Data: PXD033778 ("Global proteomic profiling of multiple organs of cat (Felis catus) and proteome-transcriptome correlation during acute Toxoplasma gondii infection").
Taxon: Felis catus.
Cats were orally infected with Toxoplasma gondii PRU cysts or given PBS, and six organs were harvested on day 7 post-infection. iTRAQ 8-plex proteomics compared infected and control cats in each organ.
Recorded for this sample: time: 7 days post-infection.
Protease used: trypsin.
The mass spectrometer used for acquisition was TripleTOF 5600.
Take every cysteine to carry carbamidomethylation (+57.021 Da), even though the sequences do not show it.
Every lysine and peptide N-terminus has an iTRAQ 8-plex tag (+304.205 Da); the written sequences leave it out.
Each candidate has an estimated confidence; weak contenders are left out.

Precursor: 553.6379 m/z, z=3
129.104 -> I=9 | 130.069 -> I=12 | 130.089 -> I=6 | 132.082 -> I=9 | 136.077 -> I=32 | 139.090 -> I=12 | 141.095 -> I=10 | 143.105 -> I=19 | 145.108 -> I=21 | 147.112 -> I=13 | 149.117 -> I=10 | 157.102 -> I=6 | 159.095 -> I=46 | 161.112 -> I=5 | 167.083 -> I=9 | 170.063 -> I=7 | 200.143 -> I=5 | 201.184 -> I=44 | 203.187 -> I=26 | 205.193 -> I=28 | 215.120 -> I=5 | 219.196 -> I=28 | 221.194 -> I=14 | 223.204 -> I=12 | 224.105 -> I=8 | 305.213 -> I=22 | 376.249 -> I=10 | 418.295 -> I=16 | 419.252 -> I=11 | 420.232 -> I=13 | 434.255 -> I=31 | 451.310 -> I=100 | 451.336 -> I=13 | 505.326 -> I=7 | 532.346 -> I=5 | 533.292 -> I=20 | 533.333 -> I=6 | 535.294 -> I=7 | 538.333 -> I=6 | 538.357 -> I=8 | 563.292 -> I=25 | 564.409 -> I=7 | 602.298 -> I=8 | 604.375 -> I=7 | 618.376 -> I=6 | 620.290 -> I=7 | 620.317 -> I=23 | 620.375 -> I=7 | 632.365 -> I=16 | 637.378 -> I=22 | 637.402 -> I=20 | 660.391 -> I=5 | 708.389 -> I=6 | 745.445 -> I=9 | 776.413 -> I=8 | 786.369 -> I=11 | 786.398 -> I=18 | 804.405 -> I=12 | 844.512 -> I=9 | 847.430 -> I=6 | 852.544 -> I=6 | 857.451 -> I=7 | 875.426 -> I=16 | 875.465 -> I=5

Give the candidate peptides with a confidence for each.
EEGPSAFWK
ID confidence: near certain, 99%
Also possible: none in contention

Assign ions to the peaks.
{"y1": 451.310, "y2": 637.402, "b1": 434.255, "b2": 563.292, "b3": 620.317, "b5": 804.405, "b6": 875.426, "y2-17": 620.375, "b3-18": 602.298, "b5-18": 786.398, "a2": 535.294, "whole tag": 305.213}

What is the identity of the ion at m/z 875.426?
The peak at m/z 875.426 comes from b6, that is, the first 6 residues (EEGPSA), charge 1+.

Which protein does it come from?
EF-hand domain-containing protein (SLC25A12, A0ABI7Z6T5), residues 570 to 578.

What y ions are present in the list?
y1 and y2.